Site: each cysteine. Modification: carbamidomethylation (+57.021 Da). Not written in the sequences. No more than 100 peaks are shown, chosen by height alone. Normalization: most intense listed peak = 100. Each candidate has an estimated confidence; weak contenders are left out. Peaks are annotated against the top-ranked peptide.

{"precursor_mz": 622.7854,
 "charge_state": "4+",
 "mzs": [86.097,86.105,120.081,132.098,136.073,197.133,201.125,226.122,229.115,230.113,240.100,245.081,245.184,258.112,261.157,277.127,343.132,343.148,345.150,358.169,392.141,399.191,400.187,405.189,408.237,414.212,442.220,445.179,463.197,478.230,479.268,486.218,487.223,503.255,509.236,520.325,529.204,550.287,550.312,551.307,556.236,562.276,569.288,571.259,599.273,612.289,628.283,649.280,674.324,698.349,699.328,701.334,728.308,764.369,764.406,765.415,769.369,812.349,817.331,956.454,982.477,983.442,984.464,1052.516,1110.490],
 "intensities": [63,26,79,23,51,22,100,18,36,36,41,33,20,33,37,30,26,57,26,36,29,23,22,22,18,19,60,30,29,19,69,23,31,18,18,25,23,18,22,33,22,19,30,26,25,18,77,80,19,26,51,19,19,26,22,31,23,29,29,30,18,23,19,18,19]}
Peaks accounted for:
| m/z | ion |
|---|---|
| 86.10 | immonium L/I |
| 136.07 | immonium Y |
| 201.13 | a2 |
| 229.12 | b2 |
| 245.18 | y2 |
| 486.22 | b4 |
| 649.28 | b5 |
| 812.35 | b6 |
| 1110.49 | b9-H2O |
Call: DIEQYYSTQIDEMPMNVADLI (90%)
Elemental formula: C108H166N24O39S2
Mass error: -2.4 ppm
Bond coverage: 5 of 20
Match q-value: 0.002
Protein match: Eukaryotic initiation factor 4A-III (EIF4A3, P38919)
Protein's organism: Homo sapiens
Precursor neutral mass: 2487.112 Da
Order taken from the database: D1-I2, E3-Q4, S7-D19

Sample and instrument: The sample derives from Homo sapiens. The protease here was trypsin. Which instrument? TripleTOF 5600.